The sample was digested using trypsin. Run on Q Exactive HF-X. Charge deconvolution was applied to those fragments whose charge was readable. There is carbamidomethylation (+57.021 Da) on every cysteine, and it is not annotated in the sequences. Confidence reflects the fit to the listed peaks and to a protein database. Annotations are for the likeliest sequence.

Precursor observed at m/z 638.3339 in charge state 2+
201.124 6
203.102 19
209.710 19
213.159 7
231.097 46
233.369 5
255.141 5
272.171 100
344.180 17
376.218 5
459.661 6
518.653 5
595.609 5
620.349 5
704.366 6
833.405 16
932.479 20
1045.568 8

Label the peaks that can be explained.
272.171 y2, 704.366 y6, 833.405 y7, 932.479 y8, 1045.568 y9, 231.097 b2, 344.180 b3, 255.141 y2-17, 203.102 a2, 213.159 internal IV

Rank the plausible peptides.
TEIVEGIFDPR, probability 0.99

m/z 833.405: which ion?
m/z 833.405, ion y7, the last 7 residues (EGIFDPR), charge 1+.

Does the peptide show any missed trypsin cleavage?
It has none.